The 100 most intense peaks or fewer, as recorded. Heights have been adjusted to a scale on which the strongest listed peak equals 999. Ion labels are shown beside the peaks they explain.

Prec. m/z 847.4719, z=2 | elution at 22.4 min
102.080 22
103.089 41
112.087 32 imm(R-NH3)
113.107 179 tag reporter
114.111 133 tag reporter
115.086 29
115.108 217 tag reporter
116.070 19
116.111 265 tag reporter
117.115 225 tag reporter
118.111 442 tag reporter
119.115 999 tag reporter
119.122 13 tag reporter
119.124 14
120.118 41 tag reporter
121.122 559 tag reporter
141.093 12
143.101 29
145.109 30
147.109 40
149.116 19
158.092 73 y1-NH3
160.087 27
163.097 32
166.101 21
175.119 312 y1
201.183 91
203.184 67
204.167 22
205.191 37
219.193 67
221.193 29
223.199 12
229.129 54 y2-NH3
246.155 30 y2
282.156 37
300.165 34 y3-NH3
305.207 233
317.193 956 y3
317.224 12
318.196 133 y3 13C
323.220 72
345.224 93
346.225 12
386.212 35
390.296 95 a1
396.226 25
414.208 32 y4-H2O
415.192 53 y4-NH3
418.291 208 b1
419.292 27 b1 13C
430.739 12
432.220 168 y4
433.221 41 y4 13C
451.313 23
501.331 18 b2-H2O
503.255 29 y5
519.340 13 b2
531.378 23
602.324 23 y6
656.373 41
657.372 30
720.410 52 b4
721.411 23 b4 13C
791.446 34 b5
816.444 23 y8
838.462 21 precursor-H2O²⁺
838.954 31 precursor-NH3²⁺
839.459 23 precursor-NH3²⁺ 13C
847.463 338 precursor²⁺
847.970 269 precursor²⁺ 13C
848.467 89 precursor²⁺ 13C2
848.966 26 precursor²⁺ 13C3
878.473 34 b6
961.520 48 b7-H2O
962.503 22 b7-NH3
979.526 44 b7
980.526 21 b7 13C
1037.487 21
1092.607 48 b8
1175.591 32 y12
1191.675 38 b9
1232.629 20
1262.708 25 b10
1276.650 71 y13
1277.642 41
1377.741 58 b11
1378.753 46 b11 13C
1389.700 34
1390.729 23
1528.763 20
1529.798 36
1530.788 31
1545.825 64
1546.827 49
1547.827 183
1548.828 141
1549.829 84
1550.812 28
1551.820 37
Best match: (+304.21)-ITSNASTIVAN(+0.98)AAR - 0.99
Mods: an iTRAQ 8-plex tag on the N-terminus and deamidation on N11 | Intensity explained: 76% | Cleavages seen: 12 of 13 | Source protein: Phycocyanin beta subunit (cpcB1, B0JHB5) | Precursor neutral mass: 1692.929 Da

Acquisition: Sample species: Microcystis aeruginosa. Sample conditions: strain: FACHB-905; material: cells; medium: BG-11 with varied phosphorus; time: 7 days; mixed conditions: phosphorus 5.4 mg/L (2 replicates), 0.054 mg/L (3 replicates), 0 mg/L (3 replicates); fraction: SCX fraction 8. Protease: trypsin. Tandem mass spectra were obtained on Q Exactive HF by means of HCD fragmentation.